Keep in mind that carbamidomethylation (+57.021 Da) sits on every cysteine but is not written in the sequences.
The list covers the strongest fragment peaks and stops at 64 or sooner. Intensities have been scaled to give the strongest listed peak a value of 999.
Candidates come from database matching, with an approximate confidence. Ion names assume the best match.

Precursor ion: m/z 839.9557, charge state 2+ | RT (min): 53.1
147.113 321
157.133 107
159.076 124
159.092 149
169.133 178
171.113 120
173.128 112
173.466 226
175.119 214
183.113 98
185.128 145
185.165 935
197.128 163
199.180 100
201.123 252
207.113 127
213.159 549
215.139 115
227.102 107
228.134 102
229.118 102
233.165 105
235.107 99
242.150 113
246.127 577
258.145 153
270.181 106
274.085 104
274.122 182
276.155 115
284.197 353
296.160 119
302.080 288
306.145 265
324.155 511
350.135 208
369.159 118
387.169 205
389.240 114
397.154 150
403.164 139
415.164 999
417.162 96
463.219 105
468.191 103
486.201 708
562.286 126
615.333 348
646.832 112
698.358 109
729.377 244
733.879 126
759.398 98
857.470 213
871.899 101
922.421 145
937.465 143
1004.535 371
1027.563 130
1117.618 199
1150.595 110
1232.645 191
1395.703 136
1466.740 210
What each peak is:
a2: 185.17
b2: 213.16
y8: 1004.54
b3: 284.20
y5: 615.33
y1: 147.11
y6: 729.38
y7: 857.47
y12: 1466.74
int AYD: 350.14
y9: 1117.62
y10: 1232.65
y2-18: 258.15
y11: 1395.70
y12^2+: 733.88
b5: 562.29
y2: 276.16
y3: 389.24
y11^2+: 698.36
int IAYD: 463.22
Candidate: VIAYDIFKNPELEK [99%]
Mods: none; Formula: C79H123N17O23; Monoisotopic mass: 1677.8978 Da; Error: -0.6 ppm; Intensity explained: 38%; Residues whose order the peaks leave open: V1-I2, P10-E11

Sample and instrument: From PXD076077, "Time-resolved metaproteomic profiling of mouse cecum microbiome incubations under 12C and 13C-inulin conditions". Enzyme: trypsin. Fragment spectra were generated by HCD and measured on Orbitrap Fusion.